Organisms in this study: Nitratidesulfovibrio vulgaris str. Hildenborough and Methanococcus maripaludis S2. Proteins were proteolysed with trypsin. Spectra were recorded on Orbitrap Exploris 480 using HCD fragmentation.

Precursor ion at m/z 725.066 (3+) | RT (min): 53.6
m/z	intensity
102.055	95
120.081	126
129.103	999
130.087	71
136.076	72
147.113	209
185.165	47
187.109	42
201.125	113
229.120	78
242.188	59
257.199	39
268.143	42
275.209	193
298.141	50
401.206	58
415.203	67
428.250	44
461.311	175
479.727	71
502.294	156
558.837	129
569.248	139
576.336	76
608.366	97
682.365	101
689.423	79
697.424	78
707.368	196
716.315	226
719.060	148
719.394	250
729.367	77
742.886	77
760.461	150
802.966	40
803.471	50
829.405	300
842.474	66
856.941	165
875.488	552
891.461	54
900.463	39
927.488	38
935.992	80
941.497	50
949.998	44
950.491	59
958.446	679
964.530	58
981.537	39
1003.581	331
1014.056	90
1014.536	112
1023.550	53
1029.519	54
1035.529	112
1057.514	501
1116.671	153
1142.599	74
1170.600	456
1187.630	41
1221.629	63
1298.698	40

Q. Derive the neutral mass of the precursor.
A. By the relation M = (m/z − 1.00728) × 3, M is 2172.176 Da.

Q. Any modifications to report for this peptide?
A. Yes. What should be reported: cyclisation to pyroglutamate on the N-terminus.

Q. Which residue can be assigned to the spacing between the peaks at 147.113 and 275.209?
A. The residue mass of lysine (K) is 128.095, which matches the gap of 128.096.

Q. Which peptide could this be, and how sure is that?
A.
#1 (pyro)-QRWDFIEVLKDALDSVKK | 0.99

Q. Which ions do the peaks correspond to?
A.
* 147.113 = y_1 +K
* 275.209 = y_2 +K
* 461.311 = y_4 +SV
* 576.336 = y_5 +D
* 689.423 = y_6 +L
* 760.461 = y_7 +A
* 875.488 = y_8 +D
* 1003.581 = y_9 +K
* 502.294 = y_9^2
* 1116.671 = y_10 +L
* 558.837 = y_10^2
* 608.366 = y_11^2 +V
* 802.966 = y_14^2 +FIE
* 268.143 = b_2 +(pyro)-QR
* 569.248 = b_4 +WD
* 716.315 = b_5 +F
* 829.405 = b_6 +I
* 415.203 = b_6^2
* 958.446 = b_7 +E
* 479.727 = b_7^2
* 1057.514 = b_8 +V
* 1170.600 = b_9 +L
* 1298.698 = b_10 +K
* 707.368 = b_11^2 +D
* 742.886 = b_12^2 +A
* 856.941 = b_14^2 +LD
* 900.463 = b_15^2 +S
* 949.998 = b_16^2 +V
* 129.103 = y_1-H2O
* 130.087 = y_1-NH3
* 257.199 = y_2-H2O
* 891.461 = b_15-H2O^2
* 1029.519 = a_8
* 1142.599 = a_9
* 719.060 = p-H2O^3
* 719.394 = p-NH3^3
* 187.109 = int(SV)
* 201.125 = int(EV-CO)
* 229.120 = int(EV)
* 242.188 = int(LK)
* 428.250 = int(LKDA)
* 102.055 = immonium E
* 120.081 = immonium F
* 803.471 = y_14^2 iso1

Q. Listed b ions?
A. b2, b4, b5, b6, b7, b8, b9, b10, b11, b12, b14, b15 and b16.

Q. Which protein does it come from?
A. CBS domain-containing protein (MMP1016, Q6LYH5, Methanococcus maripaludis), residues 361 to 378.

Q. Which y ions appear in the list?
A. y1, y2, y4, y5, y6, y7, y8, y9, y10, y11 and y14.

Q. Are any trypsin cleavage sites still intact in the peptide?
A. 3: after R2, K10 and K17.